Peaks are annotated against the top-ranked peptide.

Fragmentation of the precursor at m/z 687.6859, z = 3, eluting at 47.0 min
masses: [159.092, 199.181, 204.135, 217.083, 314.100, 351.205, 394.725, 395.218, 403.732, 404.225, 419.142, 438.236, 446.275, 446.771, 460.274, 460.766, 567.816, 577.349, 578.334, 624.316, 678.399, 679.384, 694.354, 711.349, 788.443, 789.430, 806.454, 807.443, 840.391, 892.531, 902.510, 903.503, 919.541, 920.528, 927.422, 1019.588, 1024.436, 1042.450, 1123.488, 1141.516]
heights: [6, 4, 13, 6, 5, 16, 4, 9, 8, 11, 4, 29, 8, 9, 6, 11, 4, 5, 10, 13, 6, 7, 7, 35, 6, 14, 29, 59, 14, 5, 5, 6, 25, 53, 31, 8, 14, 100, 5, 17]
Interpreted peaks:
| m/z | ion |
|---|---|
| 204.14 | y2 +GK |
| 351.21 | y3 +F |
| 438.24 | y4 +S |
| 624.32 | y5 +W |
| 711.35 | y6 +S |
| 840.39 | y7 +E |
| 927.42 | y8 +S |
| 1042.45 | y9 +D |
| 1141.52 | y10 +V |
| 578.33 | b5 |
| 679.38 | b6 +T |
| 807.44 | b7 +Q |
| 404.23 | b7^2 |
| 920.53 | b8 +L |
| 460.77 | b8^2 |
| 1019.59 | b9 +V |
| 567.82 | b10^2 +D |
| 1024.44 | y9-18 |
| 789.43 | b7-18 |
| 395.22 | b7-18^2 |
| 902.51 | b8-18 |
| 903.50 | b8-17 |
| 199.18 | a2 |
| 892.53 | a8 |
| 217.08 | int(SE) |
| 419.14 | int(DSES) |
| 159.09 | W immonium |
ID: LLN(deam)HVTQLVDSESWSFGK
ID confidence: 0.45
Alternative assignments: LLNHVTQLVDSESWSFGK selected as M+1 - 0.25; LLNHVTQ(deam)LVDSESWSFGK - 0.25
Precursor neutral mass: 2060.036 Da

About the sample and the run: The sample originates from Homo sapiens. For digestion, trypsin was used. Frag. method: HCD.